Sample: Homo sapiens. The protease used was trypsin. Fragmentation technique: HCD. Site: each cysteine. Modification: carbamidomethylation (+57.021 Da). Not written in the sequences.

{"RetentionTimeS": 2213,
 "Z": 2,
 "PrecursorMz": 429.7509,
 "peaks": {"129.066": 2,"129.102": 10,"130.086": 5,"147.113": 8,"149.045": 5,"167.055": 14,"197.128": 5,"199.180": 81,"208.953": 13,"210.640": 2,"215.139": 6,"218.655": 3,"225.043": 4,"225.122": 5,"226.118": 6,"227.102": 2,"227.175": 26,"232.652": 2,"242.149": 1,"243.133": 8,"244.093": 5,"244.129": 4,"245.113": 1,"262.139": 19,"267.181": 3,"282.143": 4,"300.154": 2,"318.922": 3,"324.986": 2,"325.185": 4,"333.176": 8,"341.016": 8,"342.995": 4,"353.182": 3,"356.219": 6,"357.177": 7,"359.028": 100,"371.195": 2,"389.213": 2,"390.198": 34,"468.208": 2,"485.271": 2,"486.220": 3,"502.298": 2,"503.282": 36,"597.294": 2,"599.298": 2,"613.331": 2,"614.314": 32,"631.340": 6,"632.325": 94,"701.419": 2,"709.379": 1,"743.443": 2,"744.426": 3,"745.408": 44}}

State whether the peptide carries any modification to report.
Yes. Modification list: deamidation on N7.

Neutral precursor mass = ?
Neutral mass = 2 × (m/z − 1.00728) = 857.487 Da.

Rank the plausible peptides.
LLELGAN(deam)K (high, 99%)

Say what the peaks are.
632.325 -> y6, 199.180 -> a2, 745.408 -> y7, 503.282 -> y5, 390.198 -> y4, 614.314 -> y6-H2O, 227.175 -> b2, 262.139 -> y2, 129.102 -> y1-H2O, 147.113 -> y1, 243.133 -> int. LE, 333.176 -> y3, 357.177 -> int. LGAN(deam), 356.219 -> b3, 215.139 -> int. LE-CO, 244.093 -> int. GAN(deam), 130.086 -> y1-NH3, 225.122 -> int. LE-H2O, 244.129 -> y2-H2O, 282.143 -> int. ELG-H2O, 300.154 -> int. ELG, 129.066 -> int. GA, 371.195 -> int. ELGA, 245.113 -> y2-NH3, 242.149 -> int. LGA